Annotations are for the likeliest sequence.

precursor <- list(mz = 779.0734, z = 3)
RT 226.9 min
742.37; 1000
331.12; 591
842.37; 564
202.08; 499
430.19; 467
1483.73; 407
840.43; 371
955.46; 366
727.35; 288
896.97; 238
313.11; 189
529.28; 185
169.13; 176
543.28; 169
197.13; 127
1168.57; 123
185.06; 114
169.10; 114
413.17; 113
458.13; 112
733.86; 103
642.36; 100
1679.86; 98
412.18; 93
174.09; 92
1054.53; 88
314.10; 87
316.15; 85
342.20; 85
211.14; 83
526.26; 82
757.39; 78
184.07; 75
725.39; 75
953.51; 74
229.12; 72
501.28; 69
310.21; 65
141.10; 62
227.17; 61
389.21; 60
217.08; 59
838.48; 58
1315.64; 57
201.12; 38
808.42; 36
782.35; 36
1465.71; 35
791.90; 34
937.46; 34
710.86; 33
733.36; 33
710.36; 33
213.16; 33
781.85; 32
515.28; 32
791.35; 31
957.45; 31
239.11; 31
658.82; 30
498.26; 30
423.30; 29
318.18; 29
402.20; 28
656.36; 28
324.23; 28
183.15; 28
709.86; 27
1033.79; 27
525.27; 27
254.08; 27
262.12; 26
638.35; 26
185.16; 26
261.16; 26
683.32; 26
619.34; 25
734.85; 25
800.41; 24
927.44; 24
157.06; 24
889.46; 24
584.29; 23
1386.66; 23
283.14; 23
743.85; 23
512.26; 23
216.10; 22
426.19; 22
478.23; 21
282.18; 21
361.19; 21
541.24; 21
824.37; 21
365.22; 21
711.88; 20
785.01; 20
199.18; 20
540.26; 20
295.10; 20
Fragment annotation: 261.16 (y2) | 318.18 (y3) | 389.21 (y4) | 727.35 (y8) | 842.37 (y9) | 955.46 (y10) | 478.23 (y10(2+)) | 1054.53 (y11) | 1168.57 (y12) | 1315.64 (y13) | 1483.73 (y15) | 742.37 (y15(2+)) | 791.90 (y16(2+)) | 1679.86 (y17) | 840.43 (y17(2+)) | 896.97 (y18(2+)) | 953.51 (y19(2+)) | 202.08 (b2) | 331.12 (b3) | 430.19 (b4) | 543.28 (b5) | 656.36 (b6) | 937.46 (y10-H2O) | 1465.71 (y15-H2O) | 733.36 (y15-H2O(2+)) | 733.86 (y15-NH3(2+)) | 184.07 (b2-H2O) | 185.06 (b2-NH3) | 313.11 (b3-H2O) | 314.10 (b3-NH3) | 412.18 (b4-H2O) | 413.17 (b4-NH3) | 525.27 (b5-H2O) | 638.35 (b6-H2O) | 174.09 (a2) | 515.28 (a5) | 141.10 (PA-CO internal) | 169.10 (PA internal) | 169.13 (PV-CO internal) | 183.15 (LP-CO internal) | 185.16 (VI-CO internal) | 197.13 (PV internal) | 199.18 (IL-CO internal) | 201.12 (EV-CO internal) | 211.14 (LP internal) | 213.16 (VI internal) | 217.08 (SE internal) | 227.17 (IL internal) | 229.12 (EV internal) | 262.12 (FN internal) | 310.21 (LPV internal) | 324.23 (ILP internal) | 342.20 (EVI internal) | 361.19 (FNV internal) | 365.22 (PVPA internal) | 423.30 (VILP internal) | 529.28 (PAFNV internal) | 642.36 (PAFNVI internal)
Proposed peptide: NSEVILPVPAFNVIN(deam)GGSHAGNK [99%]
Modifications: deamidation on N15; Precursor mass error: +0.7 ppm; Cleavages seen: 16 of 22; Precursor neutral mass: 2334.198 Da; Residues the ladder does not order: N1-S2, P9-A10, G16-H19, N22-K23

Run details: The sample was prepared from Homo sapiens. Sample conditions: strain: U2OS; material: whole cell lysate; method: SILAC (light vs heavy arginine), Q Exactive Top10 DDA. Fragment ions were generated by HCD.